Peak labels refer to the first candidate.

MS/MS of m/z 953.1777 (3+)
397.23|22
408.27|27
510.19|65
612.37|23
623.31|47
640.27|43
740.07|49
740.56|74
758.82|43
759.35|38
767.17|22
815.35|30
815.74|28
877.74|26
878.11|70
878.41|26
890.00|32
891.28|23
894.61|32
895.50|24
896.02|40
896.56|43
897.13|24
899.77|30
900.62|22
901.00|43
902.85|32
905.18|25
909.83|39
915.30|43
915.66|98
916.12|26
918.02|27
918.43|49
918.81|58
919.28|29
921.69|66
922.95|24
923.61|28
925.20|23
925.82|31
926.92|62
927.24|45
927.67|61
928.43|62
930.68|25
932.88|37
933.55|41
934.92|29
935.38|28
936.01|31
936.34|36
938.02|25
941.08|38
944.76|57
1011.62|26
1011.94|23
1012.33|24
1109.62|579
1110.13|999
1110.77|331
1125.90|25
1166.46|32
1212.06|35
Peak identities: 1109.62 y19(2+), 640.27 b6
Sequence: ILENGIPVVSNQVQHSIVDMRPQQR
Probability correct: 0.90
Other contenders: nothing close
Monoisotopic mass: 2856.5028 Da | Error: +2.9 ppm | Bonds covered: 1 of 24 | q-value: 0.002 | Observed mass: 2856.511 Da

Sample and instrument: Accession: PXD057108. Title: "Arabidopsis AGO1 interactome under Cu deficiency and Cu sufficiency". Source organism: Arabidopsis thaliana. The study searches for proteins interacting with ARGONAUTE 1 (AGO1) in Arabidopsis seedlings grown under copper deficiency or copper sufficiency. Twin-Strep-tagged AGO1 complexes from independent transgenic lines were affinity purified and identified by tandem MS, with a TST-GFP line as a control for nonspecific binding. The sample: strain: Col-0; material: seedlings; time: 12 days growth; extract: Strep-Tactin affinity purification of TST-AGO1 complexes. Proteolytic enzyme: trypsin. Spectra were recorded on Orbitrap Fusion using CID fragmentation. Fragment tolerance: 0.5 m/z.